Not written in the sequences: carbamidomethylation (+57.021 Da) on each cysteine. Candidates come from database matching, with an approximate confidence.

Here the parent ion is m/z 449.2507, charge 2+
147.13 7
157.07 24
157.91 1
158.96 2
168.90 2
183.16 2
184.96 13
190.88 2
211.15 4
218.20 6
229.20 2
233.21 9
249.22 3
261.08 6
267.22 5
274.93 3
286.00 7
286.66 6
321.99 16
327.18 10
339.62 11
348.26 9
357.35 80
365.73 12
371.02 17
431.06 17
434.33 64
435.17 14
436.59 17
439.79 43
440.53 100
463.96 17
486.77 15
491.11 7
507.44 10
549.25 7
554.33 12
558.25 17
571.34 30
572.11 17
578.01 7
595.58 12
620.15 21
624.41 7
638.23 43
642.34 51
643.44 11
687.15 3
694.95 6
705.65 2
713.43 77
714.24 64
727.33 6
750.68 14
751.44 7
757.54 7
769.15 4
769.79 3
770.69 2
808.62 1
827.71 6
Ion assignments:
147.13 y1+
434.33 y3+
571.34 y4+
642.34 y5+
321.99 y5++
713.43 y6+
357.35 y6++
184.96 b2+
327.18 b4+
554.33 y4-NH3+
624.41 y5-H2O+
157.07 a2+
440.53 p-H2O++
435.17 y3+ isotope
643.44 y5+ isotope
Top candidate: ALAAHPW[Trp->Kynurenin]K
Posterior probability: 90%
Next best: none in contention
Modified residues: oxidation to kynurenine on W7
Molecular formula: C42H64N12O10
Calculated mass: 896.4868 Da
Precursor mass error: +0.0 ppm
Matched intensity: 52%
Backbone bonds with an ion: 5 of 7
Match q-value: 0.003
Protein match: Mitochondrial inner membrane protein Mpv17 (MPV17, P39210)
Residues: 10-17
Measured neutral mass: 896.487 Da

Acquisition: Sample species: Homo sapiens. The proteins underwent trypsin digestion. Low-resolution MS/MS; allow 0.5 m/z on fragment masses.